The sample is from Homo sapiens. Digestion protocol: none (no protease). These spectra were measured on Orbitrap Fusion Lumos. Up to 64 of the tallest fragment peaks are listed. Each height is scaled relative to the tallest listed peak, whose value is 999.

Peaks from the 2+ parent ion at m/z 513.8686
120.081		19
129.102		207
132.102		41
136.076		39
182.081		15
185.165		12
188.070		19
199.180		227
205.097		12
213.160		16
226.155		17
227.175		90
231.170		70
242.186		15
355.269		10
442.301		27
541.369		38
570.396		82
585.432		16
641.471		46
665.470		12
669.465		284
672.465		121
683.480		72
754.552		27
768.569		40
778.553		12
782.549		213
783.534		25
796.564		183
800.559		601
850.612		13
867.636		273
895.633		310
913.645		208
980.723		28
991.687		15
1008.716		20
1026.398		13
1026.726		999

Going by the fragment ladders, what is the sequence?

Precursor: m/z 513.8686; charge: 2+; neutral mass: 1025.723 Da.

Reading from the C-terminal end, the y series starts at water plus a proton (19.018):
y1 132.102: +113.084 = L/I
y2 231.170: +99.068 = V
y? 585.432: +354.262 = an open gap
y? 672.465: +87.033 = S
y? 800.559: +128.094 = K
y? 913.645: +113.086 = L/I
MH+ - last y ion: 113.08 = L/I

The b series goes from the N-terminus, and its starting value is a proton (1.007):
b2 227.175: +226.168 = tentatively L/I + L/I
b3 355.269: +128.094 = K
b4 442.301: +87.032 = S
b5 570.396: +128.095 = K
b6 683.480: +113.084 = L/I
b7 796.564: +113.084 = L/I
b8 895.633: +99.069 = V
From the end of the b ladder to the whole peptide (MH+, less water): 113.09 = L/I

matched_peptide = LLKSKLLVL; calculated_mass = 1025.721 Da. Caveat: nothing in these steps tells L from I.

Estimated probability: 0.99
Annotation:
ion	m/z
y1	132.10
a2	199.18
y2-18	213.16
b2	227.18
y2	231.17
LK internal	242.19
b3	355.27
b4	442.30
b5	570.40
y5	585.43
b6-18	665.47
y6	672.47
b6	683.48
a7	768.57
b7-18	778.55
y7-18	782.55
y7-17	783.53
b7	796.56
y7	800.56
a8	867.64
b8	895.63
y8	913.65
p	1026.73